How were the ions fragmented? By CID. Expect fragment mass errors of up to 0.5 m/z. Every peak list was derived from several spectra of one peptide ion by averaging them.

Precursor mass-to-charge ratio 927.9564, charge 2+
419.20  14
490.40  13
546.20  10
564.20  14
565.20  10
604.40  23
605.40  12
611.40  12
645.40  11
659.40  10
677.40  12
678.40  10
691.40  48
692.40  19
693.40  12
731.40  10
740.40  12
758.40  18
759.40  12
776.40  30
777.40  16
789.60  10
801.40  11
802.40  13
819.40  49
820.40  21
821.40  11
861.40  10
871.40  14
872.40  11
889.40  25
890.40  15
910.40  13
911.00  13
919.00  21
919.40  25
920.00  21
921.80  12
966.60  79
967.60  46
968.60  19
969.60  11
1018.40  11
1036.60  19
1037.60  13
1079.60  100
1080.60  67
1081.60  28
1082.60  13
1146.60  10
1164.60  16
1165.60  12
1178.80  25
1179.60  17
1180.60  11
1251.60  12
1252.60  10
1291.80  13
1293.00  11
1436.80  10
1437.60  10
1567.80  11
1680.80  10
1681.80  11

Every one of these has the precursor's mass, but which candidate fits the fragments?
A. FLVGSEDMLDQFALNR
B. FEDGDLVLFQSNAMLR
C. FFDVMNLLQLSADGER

Answer: B (FEDGDLVLFQSNAMLR).

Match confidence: very strong
Marked peaks: y3 at 419.20, y4 at 490.40, b5-H2O at 546.20, b5 at 564.20, y5 at 604.40, y5 isotope at 605.40, b6-H2O at 659.40, b6 at 677.40, y6 at 691.40, y6 isotope at 692.40, b7-H2O at 758.40, b7 at 776.40, b7 isotope at 777.40, y7-H2O at 801.40, y7-NH3 at 802.40, y7 at 819.40, y7 isotope at 820.40, b8-H2O at 871.40, b8 at 889.40, b8 isotope at 890.40, precursor-H2O^2+ at 919.00, y8 at 966.60, y8 isotope at 967.60, b9-H2O at 1018.40, b9 at 1036.60, b9 isotope at 1037.60, y9 at 1079.60, y9 isotope at 1080.60, b10-H2O at 1146.60, b10 at 1164.60, b10 isotope at 1165.60, y10 at 1178.80, b11 at 1251.60, b11 isotope at 1252.60, y11 at 1291.80, y11 isotope at 1293.00, b13 at 1436.80, b14 at 1567.80, b15 at 1680.80, b15 isotope at 1681.80